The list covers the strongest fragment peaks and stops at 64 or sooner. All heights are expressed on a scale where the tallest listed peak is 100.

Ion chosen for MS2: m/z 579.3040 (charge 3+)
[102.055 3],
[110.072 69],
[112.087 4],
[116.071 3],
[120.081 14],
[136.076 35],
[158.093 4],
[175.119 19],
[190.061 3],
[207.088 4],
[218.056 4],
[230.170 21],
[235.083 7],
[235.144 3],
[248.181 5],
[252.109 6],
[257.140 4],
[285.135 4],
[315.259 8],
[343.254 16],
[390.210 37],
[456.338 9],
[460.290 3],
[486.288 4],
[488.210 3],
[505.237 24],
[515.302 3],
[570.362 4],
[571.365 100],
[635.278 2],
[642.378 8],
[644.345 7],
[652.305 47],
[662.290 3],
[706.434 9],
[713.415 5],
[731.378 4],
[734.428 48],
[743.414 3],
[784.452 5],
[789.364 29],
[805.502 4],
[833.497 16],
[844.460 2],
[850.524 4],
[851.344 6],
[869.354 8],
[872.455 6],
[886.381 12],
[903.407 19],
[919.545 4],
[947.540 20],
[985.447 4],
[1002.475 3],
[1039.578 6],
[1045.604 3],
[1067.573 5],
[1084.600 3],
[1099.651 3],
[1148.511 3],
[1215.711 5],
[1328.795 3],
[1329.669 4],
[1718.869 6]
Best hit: [+229.1629]-ILDYVNHFDSQR [0.99]
Monoisotopic mass: 1734.8892 Da | Bonds covered: 10 of 11 | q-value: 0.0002 | Neutral mass: 1734.890 Da
Peak assignments:
- 110.072: imm(H)
- 112.087: imm(R-NH3)
- 120.081: imm(F)
- 136.076: imm(Y)
- 158.093: y1-NH3
- 175.119: y1
- 230.170: intact tag
- 252.109: int NH
- 257.140: int HF-CO
- 285.135: int HF
- 315.259: a1
- 343.254: b1
- 390.210: y3
- 456.338: b2
- 488.210: y4-NH3
- 505.237: y4
- 571.365: b3
- 635.278: y5-NH3
- 652.305: y5
- 706.434: a4
- 734.428: b4
- 789.364: y6
- 805.502: a5
- 833.497: b5
- 886.381: y7-NH3
- 903.407: y7
- 919.545: a6
- 947.540: b6
- 985.447: y8-NH3
- 1002.475: y8
- 1067.573: b7-NH3
- 1084.600: b7
- 1148.511: y9-NH3
- 1329.669: b9-NH3

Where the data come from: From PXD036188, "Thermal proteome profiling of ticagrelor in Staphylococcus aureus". Organism of origin: Staphylococcus aureus. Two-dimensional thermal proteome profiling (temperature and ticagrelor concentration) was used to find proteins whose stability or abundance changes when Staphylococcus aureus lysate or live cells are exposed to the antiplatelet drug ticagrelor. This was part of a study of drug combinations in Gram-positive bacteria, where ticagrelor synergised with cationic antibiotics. Cells or lysate treated with ticagrelor doses, heated across a temperature range; soluble protein collected, processed by modified SP3, trypsin-digested, TMT-labelled, analysed by shotgun LC-MS/MS on a Q Exactive Orbitrap. Sample conditions: tmt mix: ticagrelor doses and temperatures (2D thermal proteome profiling). Enzyme: trypsin. Acquisition was done on Q Exactive.